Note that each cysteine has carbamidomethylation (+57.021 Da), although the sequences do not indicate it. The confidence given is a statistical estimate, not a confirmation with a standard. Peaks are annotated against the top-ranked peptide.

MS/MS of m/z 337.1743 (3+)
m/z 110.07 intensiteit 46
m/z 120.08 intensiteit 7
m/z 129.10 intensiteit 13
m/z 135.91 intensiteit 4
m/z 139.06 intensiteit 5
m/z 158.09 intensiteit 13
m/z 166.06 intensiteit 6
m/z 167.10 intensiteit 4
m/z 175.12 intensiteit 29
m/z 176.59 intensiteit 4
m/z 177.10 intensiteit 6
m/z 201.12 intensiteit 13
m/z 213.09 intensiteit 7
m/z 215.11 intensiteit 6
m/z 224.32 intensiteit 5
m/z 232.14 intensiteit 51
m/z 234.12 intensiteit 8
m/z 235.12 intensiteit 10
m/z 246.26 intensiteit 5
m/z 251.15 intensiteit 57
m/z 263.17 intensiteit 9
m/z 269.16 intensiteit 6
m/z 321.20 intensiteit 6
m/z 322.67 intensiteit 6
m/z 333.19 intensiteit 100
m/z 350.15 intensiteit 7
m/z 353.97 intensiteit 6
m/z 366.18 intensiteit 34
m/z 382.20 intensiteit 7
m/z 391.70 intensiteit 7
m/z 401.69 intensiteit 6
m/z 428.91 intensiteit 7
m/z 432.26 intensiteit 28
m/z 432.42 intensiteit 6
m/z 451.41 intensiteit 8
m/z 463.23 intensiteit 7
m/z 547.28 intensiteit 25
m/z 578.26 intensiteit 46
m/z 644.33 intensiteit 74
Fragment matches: 333.19 (y3+), 644.33 (y6+), 251.15 (internal-LH), 232.14 (y2+), 578.26 (b5+), 110.07 (H immonium), 366.18 (b3+), 175.12 (y1+), 432.26 (y4+), 547.28 (y5+), 201.12 (a2+), 158.09 (y1-NH3+), 235.12 (internal-HP), 382.20 (y7-H2O++), 213.09 (internal-PD), 350.15 (internal-HPD), 463.23 (b4+), 322.67 (y6++), 215.11 (y2-NH3+), 167.10 (y3++)
Match: N[+0.9840]LHPDVTGR (high)
Elemental formula: C42H68N14O15 | Calculated mass: 1008.4989 Da | Bond coverage: 6 of 8

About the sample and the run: Biological source: Homo sapiens. Digested with trypsin. Fragmented using HCD.